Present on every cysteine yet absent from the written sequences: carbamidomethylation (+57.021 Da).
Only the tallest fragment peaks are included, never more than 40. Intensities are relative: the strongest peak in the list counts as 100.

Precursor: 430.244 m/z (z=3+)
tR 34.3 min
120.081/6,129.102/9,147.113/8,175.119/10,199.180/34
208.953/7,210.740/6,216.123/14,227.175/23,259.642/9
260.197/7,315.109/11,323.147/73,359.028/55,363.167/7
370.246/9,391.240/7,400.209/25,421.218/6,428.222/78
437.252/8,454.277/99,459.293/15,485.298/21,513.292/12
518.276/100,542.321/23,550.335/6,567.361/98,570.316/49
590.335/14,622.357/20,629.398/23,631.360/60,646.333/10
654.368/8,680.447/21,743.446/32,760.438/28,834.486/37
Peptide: RWGLGPYAQIK
Conf.: 90%
Elemental formula: C61H93N17O14
Calculated mass: 1287.7088 Da
Backbone bonds with an ion: 7 of 10
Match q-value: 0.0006
Protein: Uncharacterized protein (CHLRE_03g172950v5, A0A2K3DX78)
Position in protein: 382-392
Organism: Chlamydomonas reinhardtii
Measured neutral mass: 1287.710 Da
Order not shown by the fragments: R1-G3, A8-Q9
Fragment annotation:
129.102: y1-H2O
147.113: y1
260.197: y2
370.246: y3-H2O
400.209: b3
459.293: y4
485.298: a4
513.292: b4
542.321: a5
570.316: b5
622.357: y5

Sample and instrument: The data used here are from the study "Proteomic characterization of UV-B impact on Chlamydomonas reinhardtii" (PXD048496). The sample comes from Chlamydomonas reinhardtii. Experimental condition: material: cells, membrane-enriched pellet; treatment: control (UV-B blocked); time: 16 h; medium: High Salt Medium. Enzymatic digestion was performed using trypsin. Mass spectrometer: Q Exactive HF.